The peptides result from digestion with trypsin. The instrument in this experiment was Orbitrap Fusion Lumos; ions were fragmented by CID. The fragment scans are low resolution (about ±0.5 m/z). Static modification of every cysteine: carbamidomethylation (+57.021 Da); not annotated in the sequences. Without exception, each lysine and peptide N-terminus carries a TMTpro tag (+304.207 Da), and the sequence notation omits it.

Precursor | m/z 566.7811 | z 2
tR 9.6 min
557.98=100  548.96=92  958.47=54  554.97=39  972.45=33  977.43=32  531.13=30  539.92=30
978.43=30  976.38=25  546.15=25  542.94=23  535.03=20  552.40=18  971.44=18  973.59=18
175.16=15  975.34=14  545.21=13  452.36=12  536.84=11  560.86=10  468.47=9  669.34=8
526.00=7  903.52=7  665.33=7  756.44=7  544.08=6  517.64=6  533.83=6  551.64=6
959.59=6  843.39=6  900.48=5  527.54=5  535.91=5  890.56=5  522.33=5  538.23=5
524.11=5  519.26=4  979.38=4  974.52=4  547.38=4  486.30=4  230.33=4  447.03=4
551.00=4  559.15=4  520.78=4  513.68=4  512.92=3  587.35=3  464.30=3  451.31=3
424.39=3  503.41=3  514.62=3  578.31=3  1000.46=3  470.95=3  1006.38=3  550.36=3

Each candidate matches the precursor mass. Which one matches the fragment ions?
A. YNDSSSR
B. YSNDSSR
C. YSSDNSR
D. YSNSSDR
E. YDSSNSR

D, YSNSSDR. Matching b and y ions: 5 for A, 8 for B, 6 for C, 10 for D and 5 for E.

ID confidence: firm, 99%
Peak identities: 175.16 y1+ | 464.30 y4+ | 578.31 y5+ | 665.33 y6+ | 468.47 b1+ | 669.34 b3+ | 756.44 b4+ | 843.39 b5+ | 958.47 b6+ | 557.98 parent-H2O++ | 959.59 b6+ iso1